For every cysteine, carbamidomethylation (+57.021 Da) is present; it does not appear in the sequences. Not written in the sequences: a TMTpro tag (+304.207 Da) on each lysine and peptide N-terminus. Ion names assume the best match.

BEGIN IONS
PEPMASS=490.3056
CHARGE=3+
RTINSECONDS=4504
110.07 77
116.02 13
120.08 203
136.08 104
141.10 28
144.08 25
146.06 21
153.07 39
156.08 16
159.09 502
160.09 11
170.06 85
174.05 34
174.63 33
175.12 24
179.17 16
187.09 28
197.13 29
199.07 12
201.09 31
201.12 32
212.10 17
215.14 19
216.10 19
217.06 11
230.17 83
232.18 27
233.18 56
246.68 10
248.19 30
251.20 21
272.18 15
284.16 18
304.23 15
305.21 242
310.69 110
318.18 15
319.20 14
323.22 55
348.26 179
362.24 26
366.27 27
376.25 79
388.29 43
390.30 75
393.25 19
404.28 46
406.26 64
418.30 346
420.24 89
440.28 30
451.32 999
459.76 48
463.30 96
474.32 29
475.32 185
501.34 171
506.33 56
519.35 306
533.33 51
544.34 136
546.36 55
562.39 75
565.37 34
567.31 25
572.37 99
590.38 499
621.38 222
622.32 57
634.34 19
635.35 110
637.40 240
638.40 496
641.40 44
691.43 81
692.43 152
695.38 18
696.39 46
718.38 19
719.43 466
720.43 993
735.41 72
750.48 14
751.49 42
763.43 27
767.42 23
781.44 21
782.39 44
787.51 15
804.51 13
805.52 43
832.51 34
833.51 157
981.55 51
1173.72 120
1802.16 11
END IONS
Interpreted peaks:
451.32 y1
637.40 y2
319.20 y2++
750.48 y3
418.30 b1
519.35 b2
590.38 b3
719.43 b4
832.51 b5
310.69 y2-NH3++
501.34 b2-H2O
572.37 b3-H2O
390.30 a1
562.39 a3
691.43 a4
804.51 a5
201.09 internal-AE
159.09 imm. W
305.21 whole tag
Assignment: LTAEIWK - 0.98
Modifications: only the fixed ones | Elemental formula: C57[13C]14H115N11[15N]4O17 | Precursor mass error: +0.2 ppm | Bond coverage: 6 of 6

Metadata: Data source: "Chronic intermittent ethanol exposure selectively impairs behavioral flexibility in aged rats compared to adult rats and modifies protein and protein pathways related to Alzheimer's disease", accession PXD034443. This sample is of Rattus norvegicus origin. Sample conditions: material: hippocampus; time: aged (70 weeks old at start); tmt mix: ethanol gavage and water gavage rats; fraction: 13. Digested with trypsin. Spectrometer: Q Exactive HF.